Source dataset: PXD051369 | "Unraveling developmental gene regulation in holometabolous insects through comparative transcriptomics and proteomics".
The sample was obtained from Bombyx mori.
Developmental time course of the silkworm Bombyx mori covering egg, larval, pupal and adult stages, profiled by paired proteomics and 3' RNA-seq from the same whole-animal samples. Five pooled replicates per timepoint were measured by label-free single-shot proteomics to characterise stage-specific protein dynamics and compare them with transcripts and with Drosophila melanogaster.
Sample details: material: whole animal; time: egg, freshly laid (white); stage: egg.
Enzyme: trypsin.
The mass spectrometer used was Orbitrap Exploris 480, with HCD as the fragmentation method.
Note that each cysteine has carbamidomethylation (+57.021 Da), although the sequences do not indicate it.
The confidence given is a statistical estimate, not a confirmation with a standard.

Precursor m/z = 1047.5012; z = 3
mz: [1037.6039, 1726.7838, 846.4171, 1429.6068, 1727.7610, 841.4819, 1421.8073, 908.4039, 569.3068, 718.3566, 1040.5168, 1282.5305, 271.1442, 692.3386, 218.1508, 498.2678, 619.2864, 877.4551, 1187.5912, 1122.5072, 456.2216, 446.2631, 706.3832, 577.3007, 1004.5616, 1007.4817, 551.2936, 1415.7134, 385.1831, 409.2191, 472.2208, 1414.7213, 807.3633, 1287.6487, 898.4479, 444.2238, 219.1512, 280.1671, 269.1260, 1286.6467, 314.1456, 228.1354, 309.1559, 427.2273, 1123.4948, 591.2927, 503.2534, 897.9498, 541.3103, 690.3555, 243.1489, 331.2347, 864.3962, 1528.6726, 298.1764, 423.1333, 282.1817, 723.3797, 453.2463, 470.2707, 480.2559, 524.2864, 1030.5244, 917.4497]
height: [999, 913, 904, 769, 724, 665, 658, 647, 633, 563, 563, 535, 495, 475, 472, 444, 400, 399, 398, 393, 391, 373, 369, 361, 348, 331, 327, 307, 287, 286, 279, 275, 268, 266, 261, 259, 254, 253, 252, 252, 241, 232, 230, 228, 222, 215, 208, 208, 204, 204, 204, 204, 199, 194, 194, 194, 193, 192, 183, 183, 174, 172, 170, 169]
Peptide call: LAAGGGAAPGPGYFVQPTVFCDVTDDMDIAK (strong, 90%)
Modifications: only the fixed ones; Monoisotopic mass: 3139.4631 Da; Mass error: +5.9 ppm; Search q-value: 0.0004; Protein match: Mitochondrial aldehyde dehydrogenase (733015, Q1HPM7); Protein's organism: Bombyx mori; Neutral mass: 3139.482 Da
Annotated peaks:
mz,ion
218.1508,y2+
228.1354,internal-VQ
280.1671,internal-PTV-H2O
298.1764,internal-PTV
309.1559,internal-PGPG
331.2347,y3+
409.2191,b6-H2O+
423.1333,internal-FCD
427.2273,b6+
446.2631,y4+
470.2707,a7+
472.2208,internal-PGPGY
480.2559,b7-H2O+
498.2678,b7+
541.3103,a8+
551.2936,b8-H2O+
569.3068,b8+
577.3007,y5+
619.2864,internal-PGPGYF
692.3386,y6+
723.3797,b10+
807.3633,y7+
877.4551,b12+
908.4039,y8+
1007.4817,y9+
1040.5168,b13+
1122.5072,y10+
1123.4948,y19-H2O++
1187.5912,b14+
1282.5305,y11+
1286.6467,b15+
1287.6487,b15+ isotope
1414.7213,b16+
1415.7134,b16+ isotope
1429.6068,y12+
1528.6726,y13+
1726.7838,y15+